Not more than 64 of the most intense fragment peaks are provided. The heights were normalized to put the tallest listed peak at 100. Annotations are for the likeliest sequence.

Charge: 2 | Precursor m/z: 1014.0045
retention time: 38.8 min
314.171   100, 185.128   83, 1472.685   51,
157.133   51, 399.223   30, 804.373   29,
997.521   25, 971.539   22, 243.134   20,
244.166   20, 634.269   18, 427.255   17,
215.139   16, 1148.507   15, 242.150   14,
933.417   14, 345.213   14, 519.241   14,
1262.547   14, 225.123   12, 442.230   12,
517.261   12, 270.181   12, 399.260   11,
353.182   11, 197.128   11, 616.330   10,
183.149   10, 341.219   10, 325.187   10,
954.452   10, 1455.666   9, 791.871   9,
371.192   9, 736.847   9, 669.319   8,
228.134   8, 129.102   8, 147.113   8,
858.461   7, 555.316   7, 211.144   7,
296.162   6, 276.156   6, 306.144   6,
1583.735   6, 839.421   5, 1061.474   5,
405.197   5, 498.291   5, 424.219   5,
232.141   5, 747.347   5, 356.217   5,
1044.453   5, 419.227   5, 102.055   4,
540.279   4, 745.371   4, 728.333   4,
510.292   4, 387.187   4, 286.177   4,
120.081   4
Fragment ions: 147.113 [y1 +K], 276.156 [y2 +E], 405.197 [y3 +E], 519.241 [y4 +N], 634.269 [y5 +D], 747.347 [y6 +I], 804.373 [y7 +G], 933.417 [y8 +E], 1061.474 [y9 +Q], 1148.507 [y10 +S], 1262.547 [y11 +N], 1472.685 [y13 +PL], 736.847 [y13^2+], 185.128 [b2 +AL], 314.171 [b3 +E], 427.255 [b4 +I], 555.316 [b5 +Q], 129.102 [y1-H2O], 387.187 [y3-H2O], 1044.453 [y9-NH3], 1455.666 [y13-NH3], 728.333 [y13-NH3^2+], 791.871 [y14-H2O^2+], 296.162 [b3-H2O], 157.133 [a2], 286.177 [a3], 399.260 [a4], 183.149 [internal PL-CO], 211.144 [internal PL], 215.139 [internal LE-CO], 225.123 [internal LE-H2O], 228.134 [internal LN], 242.150 [internal IQ], 243.134 [internal LE], 325.187 [internal PLN], 353.182 [internal EIQ-H2O], 356.217 [internal LEI], 371.192 [internal EIQ], 540.279 [internal PLNSQ], 669.319 [internal PLNSQE], 102.055 [immonium E]
Proposed sequence: ALEIQPLNSQEGIDNEEK
Est. probability: 0.99
PTMs: none
Elemental formula: C85H139N23O34
Calculated mass: 2025.9855 Da
Error: +4.4 ppm
Share of listed intensity explained: 73%
Protein: Plasma membrane calcium-transporting ATPase 4 (ATP2B4, P23634)
Residues: 320-337
Residues whose order the peaks leave open: A1-L2, P6-L7

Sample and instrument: Taxon: Homo sapiens. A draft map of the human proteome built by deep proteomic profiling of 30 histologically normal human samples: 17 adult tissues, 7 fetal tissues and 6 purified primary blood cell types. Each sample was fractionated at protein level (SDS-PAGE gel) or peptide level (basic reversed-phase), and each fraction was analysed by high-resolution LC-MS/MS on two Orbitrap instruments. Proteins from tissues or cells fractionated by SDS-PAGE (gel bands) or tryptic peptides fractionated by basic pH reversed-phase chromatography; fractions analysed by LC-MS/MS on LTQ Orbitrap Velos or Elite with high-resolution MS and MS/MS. Sample details: clinical group: histologically normal; time: adult; material: lung; extract: basic reversed-phase peptide fractionation; method: basic reversed-phase fractionation, LTQ Orbitrap Velos; fraction: 14. The fragmentation method was HCD.